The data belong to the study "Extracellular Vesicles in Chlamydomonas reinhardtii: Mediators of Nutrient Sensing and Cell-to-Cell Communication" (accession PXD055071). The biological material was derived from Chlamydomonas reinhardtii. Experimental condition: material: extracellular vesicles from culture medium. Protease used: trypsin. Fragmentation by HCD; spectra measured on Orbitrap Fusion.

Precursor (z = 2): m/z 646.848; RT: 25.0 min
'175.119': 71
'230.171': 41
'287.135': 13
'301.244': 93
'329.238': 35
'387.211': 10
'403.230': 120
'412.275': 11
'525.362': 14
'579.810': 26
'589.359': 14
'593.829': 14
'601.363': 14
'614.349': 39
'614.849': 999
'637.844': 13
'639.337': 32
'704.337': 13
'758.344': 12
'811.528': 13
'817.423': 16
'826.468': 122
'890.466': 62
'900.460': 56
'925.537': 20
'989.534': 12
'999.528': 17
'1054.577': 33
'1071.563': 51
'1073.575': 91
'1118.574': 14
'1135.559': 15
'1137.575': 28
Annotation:
* 175.119 = y1 +R
* 403.230 = y3 +VE
* 704.337 = y5 +WD
* 817.423 = y6 +L
* 329.238 = b1 +[TMT6plex]-V
* 589.359 = b3 +M[Oxidation]L
* 890.466 = b5 +WD
* 989.534 = b6 +V
* 1118.574 = b7 +E
* 287.135 = y2-NH3
* 900.460 = y7-CH4SO
* 412.275 = b2-CH4SO
* 525.362 = b3-CH4SO
* 826.468 = b5-CH4SO
* 925.537 = b6-CH4SO
* 1054.577 = b7-CH4SO
* 301.244 = a1
* 614.849 = precursor-CH4SO^2+
* 637.844 = precursor-H2O^2+
* 230.171 = intact tag
Possible peptides:
- [TMT6plex]-VM[Oxidation]LWDVER [0.99]
Bond coverage: 6 of 7
Species: Chlamydomonas reinhardtii
Measured neutral mass: 1291.681 Da
Residues the ladder does not order: W4-D5